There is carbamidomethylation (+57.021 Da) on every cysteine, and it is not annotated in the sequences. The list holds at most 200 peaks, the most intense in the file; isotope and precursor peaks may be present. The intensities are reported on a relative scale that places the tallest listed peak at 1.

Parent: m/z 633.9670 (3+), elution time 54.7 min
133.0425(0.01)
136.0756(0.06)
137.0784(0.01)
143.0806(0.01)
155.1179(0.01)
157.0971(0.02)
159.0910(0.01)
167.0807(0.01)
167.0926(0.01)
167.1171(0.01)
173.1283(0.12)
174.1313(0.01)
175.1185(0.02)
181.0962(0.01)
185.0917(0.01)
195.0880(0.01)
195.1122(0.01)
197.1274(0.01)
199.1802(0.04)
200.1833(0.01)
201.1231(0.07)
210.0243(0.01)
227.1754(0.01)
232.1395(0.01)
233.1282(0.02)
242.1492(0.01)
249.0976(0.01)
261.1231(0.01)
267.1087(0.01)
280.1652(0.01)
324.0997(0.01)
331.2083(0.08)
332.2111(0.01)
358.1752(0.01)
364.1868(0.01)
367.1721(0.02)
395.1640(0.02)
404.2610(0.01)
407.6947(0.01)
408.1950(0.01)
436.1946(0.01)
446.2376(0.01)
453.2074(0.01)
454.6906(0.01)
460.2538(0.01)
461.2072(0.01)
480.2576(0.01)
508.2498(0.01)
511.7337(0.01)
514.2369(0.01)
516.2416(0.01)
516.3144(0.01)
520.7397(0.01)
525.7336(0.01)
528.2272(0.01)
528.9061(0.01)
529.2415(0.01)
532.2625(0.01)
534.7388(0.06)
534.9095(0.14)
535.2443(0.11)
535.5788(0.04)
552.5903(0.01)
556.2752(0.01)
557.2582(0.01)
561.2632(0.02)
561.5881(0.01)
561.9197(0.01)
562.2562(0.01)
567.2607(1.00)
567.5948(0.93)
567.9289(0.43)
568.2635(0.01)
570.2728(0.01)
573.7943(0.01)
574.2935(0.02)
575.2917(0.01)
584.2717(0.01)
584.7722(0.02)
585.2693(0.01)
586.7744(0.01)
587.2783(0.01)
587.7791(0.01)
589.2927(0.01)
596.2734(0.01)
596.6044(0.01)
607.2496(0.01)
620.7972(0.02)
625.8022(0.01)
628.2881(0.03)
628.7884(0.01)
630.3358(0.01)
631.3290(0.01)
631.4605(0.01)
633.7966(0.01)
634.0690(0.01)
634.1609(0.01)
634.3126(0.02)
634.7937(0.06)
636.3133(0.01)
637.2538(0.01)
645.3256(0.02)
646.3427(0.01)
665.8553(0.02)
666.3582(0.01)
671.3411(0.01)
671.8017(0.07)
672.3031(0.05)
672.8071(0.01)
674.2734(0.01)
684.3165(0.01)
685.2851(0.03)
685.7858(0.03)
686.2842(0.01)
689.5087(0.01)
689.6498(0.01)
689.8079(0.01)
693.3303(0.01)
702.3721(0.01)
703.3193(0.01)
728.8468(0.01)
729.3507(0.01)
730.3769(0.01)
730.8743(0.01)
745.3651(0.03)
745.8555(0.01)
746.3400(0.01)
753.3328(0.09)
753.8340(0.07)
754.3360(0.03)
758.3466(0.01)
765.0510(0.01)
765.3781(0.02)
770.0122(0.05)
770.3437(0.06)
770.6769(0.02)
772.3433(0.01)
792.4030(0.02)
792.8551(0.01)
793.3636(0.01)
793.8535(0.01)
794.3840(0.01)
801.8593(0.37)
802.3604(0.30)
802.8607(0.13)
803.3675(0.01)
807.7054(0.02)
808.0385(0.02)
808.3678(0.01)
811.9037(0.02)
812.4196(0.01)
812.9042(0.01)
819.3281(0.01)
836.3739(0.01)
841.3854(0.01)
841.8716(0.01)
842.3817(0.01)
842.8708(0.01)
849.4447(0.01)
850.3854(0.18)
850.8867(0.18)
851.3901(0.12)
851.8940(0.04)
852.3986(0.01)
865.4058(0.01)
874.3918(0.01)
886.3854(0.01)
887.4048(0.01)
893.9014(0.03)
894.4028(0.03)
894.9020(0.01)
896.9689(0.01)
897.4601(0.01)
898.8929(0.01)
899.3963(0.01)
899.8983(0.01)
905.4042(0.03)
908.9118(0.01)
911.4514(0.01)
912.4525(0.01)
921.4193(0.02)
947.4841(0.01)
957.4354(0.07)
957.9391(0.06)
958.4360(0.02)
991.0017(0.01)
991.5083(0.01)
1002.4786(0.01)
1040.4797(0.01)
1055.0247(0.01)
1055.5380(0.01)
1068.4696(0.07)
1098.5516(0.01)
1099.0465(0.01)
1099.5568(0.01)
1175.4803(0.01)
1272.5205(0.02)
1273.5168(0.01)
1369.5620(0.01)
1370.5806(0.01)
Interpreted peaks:
| m/z | ion |
|---|---|
| 175.1185 | y1 +R |
| 232.1395 | y2 +G |
| 331.2083 | y3 +V |
| 446.2376 | y4 +D |
| 574.2935 | y5 +Q |
| 792.4030 | y7 +FA |
| 584.7722 | y10^2 +PQE(na) |
| 628.2881 | y11^2 +S |
| 671.8017 | y12^2 +S |
| 753.3328 | y13^2 +Y |
| 801.8593 | y14^2 +P |
| 534.9095 | y14^3 |
| 850.3854 | y15^2 +P |
| 567.2607 | y15^3 |
| 893.9014 | y16^2 +S |
| 596.2734 | y16^3 |
| 201.1231 | b2 +LS |
| 645.3256 | b6 |
| 792.8551 | y14-H2O^2 |
| 841.3854 | y15-H2O^2 |
| 841.8716 | y15-NH3^2 |
| 280.1652 | b3-H2O |
| 173.1283 | a2 |
| 358.1752 | int. PPY |
| 136.0756 | Y immonium |
| 137.0784 | Y immonium+i |
| 174.1313 | a2+i |
| 332.2111 | y3+i |
| 535.2443 | y14^3+i |
| 535.5788 | y14^3+2i |
| 567.5948 | y15^3+i |
| 567.9289 | y15^3+2i |
| 568.2635 | y15^3+3i |
| 575.2917 | y5+i |
| 585.2693 | y10^2+i |
| 596.6044 | y16^3+i |
| 628.7884 | y11^2+i |
| 672.3031 | y12^2+i |
| 672.8071 | y12^2+2i |
| 753.8340 | y13^2+i |
| 754.3360 | y13^2+2i |
| 802.3604 | y14^2+i |
| 802.8607 | y14^2+2i |
| 803.3675 | y14^2+3i |
| 850.8867 | y15^2+i |
| 851.3901 | y15^2+2i |
| 851.8940 | y15^2+3i |
| 894.4028 | y16^2+i |
| 894.9020 | y16^2+2i |
Peptide: LSPPYSSPQEFAQDVGR + a sodium ion in place of a proton (+21.982 Da) (site open)
Confidence: 90%
From protein: Transcription intermediary factor 1-beta (TRIM28, Q13263) | Protein's organism: Homo sapiens | Precursor neutral mass: 1898.879 Da

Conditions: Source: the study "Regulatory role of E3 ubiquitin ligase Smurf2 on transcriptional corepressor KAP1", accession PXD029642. Organism: Homo sapiens. Sample conditions: strain: HEK293T; material: cells; genotype: FLAG-KAP1 overexpression. Proteolysis: trypsin. Measured on Q Exactive (HCD).